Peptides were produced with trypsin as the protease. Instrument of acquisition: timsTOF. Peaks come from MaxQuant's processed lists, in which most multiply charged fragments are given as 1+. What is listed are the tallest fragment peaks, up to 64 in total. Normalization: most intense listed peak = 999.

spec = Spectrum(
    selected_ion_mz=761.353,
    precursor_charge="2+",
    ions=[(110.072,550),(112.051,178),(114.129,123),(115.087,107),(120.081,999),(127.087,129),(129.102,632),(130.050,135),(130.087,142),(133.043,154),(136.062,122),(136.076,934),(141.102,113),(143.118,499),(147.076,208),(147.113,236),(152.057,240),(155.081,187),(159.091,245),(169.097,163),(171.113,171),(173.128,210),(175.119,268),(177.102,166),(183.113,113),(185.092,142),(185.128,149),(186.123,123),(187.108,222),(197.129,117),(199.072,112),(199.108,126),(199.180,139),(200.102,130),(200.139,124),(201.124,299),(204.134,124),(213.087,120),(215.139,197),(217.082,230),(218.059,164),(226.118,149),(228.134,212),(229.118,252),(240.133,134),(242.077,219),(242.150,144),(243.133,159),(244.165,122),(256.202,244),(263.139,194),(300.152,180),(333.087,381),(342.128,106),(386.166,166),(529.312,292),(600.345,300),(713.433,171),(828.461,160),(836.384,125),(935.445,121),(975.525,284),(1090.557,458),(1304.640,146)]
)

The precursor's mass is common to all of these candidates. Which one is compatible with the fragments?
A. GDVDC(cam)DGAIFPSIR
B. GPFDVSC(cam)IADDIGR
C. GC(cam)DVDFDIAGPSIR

GC(cam)DVDFDIAGPSIR, candidate C. Matches among the b and y ions: 2 for A, 2 for B and 10 for C.

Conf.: firm
Fragment annotation: Imm-F = 120.081; y10 = 1090.557; b3 = 333.087; y6 = 600.345; y5 = 529.312; y9 = 975.525; y1 = 175.119; y7 = 713.433; b2 = 218.059; y8 = 828.461; Imm-C(cam) = 133.043; int. AGP = 226.118; y12 = 1304.640; int. IAG = 242.150